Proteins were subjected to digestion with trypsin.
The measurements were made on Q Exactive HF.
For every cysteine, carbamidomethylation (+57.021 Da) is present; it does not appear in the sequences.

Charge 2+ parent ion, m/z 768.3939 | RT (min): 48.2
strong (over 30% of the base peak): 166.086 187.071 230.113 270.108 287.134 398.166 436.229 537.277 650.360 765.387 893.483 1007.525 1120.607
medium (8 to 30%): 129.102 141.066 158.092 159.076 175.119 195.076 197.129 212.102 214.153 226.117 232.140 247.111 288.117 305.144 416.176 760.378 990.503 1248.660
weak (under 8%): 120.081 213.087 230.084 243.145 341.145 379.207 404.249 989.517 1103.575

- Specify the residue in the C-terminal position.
  R = arginine.

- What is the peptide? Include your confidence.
  GETQINKDLTGFGR, confident

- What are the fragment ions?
  175.12 is y1, 232.14 is y2, 379.21 is y3, 436.23 is y4, 537.28 is y5, 650.36 is y6, 765.39 is y7, 893.48 is y8, 1007.53 is y9, 1120.61 is y10, 1248.66 is y11, 187.07 is b2, 288.12 is b3, 416.18 is b4, 158.09 is y1-17, 989.52 is y9-18, 990.50 is y9-17, 1103.58 is y10-17, 270.11 is b3-18, 398.17 is b4-18, 159.08 is a2, 212.10 is int TQ-18, 230.11 is int TQ, 243.15 is int NK, 120.08 is imm F

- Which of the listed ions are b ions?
  b2, b3 and b4.

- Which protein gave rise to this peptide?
  Outer membrane porin F (A0A1J0CL75, Proteus mirabilis), residues 73 to 86; it is shared, with other genes numbering 4.

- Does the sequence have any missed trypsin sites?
  The missed-cleavage count is 1, with no cut after K7.

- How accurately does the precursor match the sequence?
  m/z calculated: 768.3943. Resulting error: -0.5 ppm.